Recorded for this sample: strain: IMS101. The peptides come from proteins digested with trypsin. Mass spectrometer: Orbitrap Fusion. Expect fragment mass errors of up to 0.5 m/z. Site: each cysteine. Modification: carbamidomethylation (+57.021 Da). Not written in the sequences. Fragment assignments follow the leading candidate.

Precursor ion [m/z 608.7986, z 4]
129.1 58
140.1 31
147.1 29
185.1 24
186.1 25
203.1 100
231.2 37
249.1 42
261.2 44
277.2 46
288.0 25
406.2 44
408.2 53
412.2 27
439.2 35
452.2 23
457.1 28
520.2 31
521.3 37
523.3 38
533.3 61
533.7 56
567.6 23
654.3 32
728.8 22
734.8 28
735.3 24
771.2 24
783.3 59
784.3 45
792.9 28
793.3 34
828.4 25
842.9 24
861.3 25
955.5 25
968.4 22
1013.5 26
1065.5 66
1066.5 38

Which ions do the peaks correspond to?
y(1)-H2O 129.1
y(1) 147.1
a(2) 203.1
b(2) 231.2
y(3)-NH3 288.0
y(4) 452.2
y(5) 523.3
y(10)^2 533.3
y(6) 654.3
y(13)^2 728.8
y(19)^3 734.8
y(7) 783.3
y(14)^2 793.3
y(15)^2 842.9
b(16)^2 955.5
y(9) 968.4
y(10) 1065.5
y(10) isotope 1066.5

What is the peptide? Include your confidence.
* TEFEELVKDFEPGKEMAFSAK - 0.99

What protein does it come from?
Trigger factor (tig, Q118P4), residues 95 to 115.